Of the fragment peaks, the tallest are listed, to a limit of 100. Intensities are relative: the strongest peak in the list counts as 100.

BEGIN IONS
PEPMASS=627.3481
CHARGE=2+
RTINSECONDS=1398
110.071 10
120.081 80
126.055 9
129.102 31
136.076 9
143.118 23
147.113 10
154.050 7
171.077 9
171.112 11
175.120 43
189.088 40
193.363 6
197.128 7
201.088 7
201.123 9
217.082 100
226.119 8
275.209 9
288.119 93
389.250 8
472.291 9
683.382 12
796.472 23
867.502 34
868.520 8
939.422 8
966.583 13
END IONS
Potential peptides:
#1 SEAVALFFNKK - high
Calculated monoisotopic mass: 1252.6816 Da | Precursor mass error: +0.1 ppm | Cleavages seen: 8 of 10 | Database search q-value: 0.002 | Cleavage: one end was not made by the enzyme | Order not fixed by the main ion series: S1-E2
Peaks accounted for:
147.113 y1
275.209 y2
389.250 y3
683.382 y5
796.472 y6
867.502 y7
966.583 y8
217.082 b2
288.119 b3
129.102 y1-18
189.088 a2
143.118 internal AV-28
171.112 internal AV
201.088 internal EA
120.081 imm F

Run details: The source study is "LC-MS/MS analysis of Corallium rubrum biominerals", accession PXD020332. Sample origin: Corallium rubrum. Recorded for this sample: material: sclerites; extract: insoluble organic matrix (acetic acid insoluble); setting: aquarium-cultured colonies, 18 °C seawater. Digestion enzyme: trypsin. Data acquired on Q Exactive HF.